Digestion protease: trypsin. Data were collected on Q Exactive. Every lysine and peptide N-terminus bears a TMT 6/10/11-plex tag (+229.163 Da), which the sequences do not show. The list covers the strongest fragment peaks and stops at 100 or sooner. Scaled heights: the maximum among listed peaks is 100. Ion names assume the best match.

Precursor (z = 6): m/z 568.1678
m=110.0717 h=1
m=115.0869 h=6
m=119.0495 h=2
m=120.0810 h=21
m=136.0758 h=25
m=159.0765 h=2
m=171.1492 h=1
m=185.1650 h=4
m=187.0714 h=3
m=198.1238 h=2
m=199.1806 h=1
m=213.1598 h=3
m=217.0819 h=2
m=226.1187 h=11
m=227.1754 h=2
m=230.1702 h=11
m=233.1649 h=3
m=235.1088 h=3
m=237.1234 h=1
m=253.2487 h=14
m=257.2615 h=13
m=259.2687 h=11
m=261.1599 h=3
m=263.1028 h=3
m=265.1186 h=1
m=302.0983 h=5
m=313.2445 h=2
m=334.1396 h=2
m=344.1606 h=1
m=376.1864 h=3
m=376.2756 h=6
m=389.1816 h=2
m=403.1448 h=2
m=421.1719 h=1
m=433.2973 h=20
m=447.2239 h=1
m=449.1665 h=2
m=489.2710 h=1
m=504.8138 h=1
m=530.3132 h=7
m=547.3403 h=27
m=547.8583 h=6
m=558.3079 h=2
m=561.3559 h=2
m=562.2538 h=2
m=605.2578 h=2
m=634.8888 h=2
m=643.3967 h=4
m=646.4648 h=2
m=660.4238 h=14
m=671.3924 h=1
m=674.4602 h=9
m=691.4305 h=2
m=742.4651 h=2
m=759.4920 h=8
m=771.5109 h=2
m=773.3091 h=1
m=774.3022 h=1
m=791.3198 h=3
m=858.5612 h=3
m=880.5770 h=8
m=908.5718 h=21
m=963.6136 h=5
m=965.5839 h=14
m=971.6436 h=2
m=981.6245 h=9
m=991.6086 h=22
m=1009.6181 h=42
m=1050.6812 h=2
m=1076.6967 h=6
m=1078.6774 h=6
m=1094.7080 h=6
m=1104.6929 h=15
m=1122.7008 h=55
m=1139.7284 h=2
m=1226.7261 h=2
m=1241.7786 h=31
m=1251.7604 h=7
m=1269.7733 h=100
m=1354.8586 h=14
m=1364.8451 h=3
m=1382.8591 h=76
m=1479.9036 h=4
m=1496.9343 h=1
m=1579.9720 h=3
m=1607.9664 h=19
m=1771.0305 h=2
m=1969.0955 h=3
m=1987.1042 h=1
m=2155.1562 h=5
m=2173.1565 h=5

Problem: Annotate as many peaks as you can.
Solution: H immonium (110.0717), F immonium (120.0810), Y immonium (136.0758), int DA-28 (159.0765), int LV-28 (185.1650), int DA (187.0714), int PQ-28 (198.1238), int IL-28 (199.1806), int LV (213.1598), int TD (217.0819), int PQ (226.1187), int IL (227.1754), tag ion (230.1702), int LF-28 (233.1649), int DF-28 (235.1088), int YT-28 (237.1234), int LF (261.1599), int DF (263.1028), int YT (265.1186), int DAD (302.0983), int ADF (334.1396), int DFI (376.1864), y1 (376.2756), int PQY (389.1816), int TDAD (403.1448), y2 (433.2973), int ADFI (447.2239), int DADF (449.1665), int DFIL (489.2710), y3-17 (530.3132), y3 (547.3403), int PQYTD (605.2578), y4-17 (643.3967), a2 (646.4648), y4 (660.4238), b2 (674.4602), y5-17 (742.4651), y5 (759.4920), b3 (771.5109), y6 (858.5612), a4 (880.5770), b4 (908.5718), y7 (971.6436), a5 (981.6245), b5-18 (991.6086), b5 (1009.6181), a6 (1094.7080), b6-18 (1104.6929), b6 (1122.7008), a7 (1241.7786), b7-18 (1251.7604), b7 (1269.7733), a8 (1354.8586), b8-18 (1364.8451), b8 (1382.8591), b9 (1479.9036), a10 (1579.9720), b10 (1607.9664), b11 (1771.0305), b13-18 (1969.0955), b13 (1987.1042), b15-18 (2155.1562), b15 (2173.1565)

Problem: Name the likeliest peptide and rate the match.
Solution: SKPHTLFLPQYTDADFILVVLNGK
Confidence: 0.99

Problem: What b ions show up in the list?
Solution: b2, b3, b4, b5, b6, b7, b8, b9, b10, b11, b13 and b15.

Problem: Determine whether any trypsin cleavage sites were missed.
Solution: Count: 0.